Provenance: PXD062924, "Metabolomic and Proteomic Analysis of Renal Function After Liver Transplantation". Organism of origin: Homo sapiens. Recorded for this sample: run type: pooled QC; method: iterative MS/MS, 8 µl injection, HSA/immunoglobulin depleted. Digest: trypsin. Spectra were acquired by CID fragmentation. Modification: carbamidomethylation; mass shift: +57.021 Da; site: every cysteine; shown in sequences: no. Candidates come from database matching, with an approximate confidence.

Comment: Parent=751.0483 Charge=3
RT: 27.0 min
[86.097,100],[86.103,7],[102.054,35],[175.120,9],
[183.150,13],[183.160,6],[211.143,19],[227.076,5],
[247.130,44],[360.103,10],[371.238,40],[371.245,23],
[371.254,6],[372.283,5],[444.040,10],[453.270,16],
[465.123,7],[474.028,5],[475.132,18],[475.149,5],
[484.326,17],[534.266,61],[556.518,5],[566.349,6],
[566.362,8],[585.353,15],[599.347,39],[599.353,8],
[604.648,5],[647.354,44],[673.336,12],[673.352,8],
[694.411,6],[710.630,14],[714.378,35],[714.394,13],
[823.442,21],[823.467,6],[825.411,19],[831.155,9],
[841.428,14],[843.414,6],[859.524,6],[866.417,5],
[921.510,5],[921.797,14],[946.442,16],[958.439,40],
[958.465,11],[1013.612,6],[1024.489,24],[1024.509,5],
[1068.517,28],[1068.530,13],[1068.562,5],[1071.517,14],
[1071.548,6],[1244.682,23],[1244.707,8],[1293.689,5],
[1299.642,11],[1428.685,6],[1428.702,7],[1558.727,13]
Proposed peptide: (+26.02)-ALEILQEEDLIDEDDIPVR [fair, 70%]
Annotated peaks:
175.120: y1
371.238: y3
484.326: y4
599.353: y5
714.378: y6
843.414: y7
958.439: y8
1071.517: y9
1299.642: y11
1428.685: y12
211.143: b2
453.270: b4
566.349: b5
694.411: b6
823.467: b7
1293.689: b11
825.411: y7-H2O
1068.530: y18-H2O 2+
183.150: a2
360.103: internal DED
475.132: internal DEDD
86.097: Imm-L/I
102.054: Imm-E